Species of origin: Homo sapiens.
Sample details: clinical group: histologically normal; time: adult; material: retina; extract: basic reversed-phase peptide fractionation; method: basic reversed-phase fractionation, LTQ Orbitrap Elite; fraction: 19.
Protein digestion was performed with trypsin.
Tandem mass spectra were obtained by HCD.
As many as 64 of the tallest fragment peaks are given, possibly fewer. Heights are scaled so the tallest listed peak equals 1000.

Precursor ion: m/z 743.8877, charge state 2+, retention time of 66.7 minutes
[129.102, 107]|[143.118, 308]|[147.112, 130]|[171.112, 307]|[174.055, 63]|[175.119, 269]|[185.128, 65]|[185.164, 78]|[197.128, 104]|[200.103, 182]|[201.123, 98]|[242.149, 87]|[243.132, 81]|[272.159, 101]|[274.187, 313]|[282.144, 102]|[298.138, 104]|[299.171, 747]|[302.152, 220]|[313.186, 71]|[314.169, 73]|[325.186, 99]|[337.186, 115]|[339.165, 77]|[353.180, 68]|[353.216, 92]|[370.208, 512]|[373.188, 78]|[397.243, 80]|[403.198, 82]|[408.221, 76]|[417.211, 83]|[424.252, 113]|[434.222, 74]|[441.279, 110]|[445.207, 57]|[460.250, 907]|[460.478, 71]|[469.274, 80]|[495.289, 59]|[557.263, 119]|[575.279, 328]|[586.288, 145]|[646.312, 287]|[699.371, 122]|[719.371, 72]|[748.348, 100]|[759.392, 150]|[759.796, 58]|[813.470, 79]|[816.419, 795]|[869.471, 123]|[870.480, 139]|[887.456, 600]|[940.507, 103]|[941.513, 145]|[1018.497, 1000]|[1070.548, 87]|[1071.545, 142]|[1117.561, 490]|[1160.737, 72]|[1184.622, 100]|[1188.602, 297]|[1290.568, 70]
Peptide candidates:
#1 GLQAVMAGLAN(deam)GEVR (confidence 99%)
PTMs: deamidation on N11
Monoisotopic mass: 1485.7610 Da
Precursor mass error: -0.1 ppm
Explained intensity: 72%
Bond coverage: 12 of 14
Source protein: BBSome complex member BBS1 (BBS1, Q8NFJ9)
Protein positions: 342-356
Taxon: Homo sapiens
Precursor neutral mass: 1485.761 Da
Order not shown by the fragments: G1-L2, G12-E13
Identified fragments: 143.118 a(2), 171.112 b(2), 175.119 y(1), 185.128 int LA, 200.103 int QA, 242.149 int LQ, 274.187 y(2), 282.144 b(3)-NH3, 299.171 b(3), 302.152 int AVM, 313.186 int LQA, 353.180 b(4)-NH3, 370.208 b(4), 373.188 int AVMA, 441.279 a(5), 460.250 y(4), 469.274 b(5), 557.263 y(5)-H2O, 575.279 y(5), 586.288 y(12)-NH3^2+, 646.312 y(6), 759.392 y(7), 816.419 y(8), 887.456 y(9), 1018.497 y(10), 1117.561 y(11), 1188.602 y(12)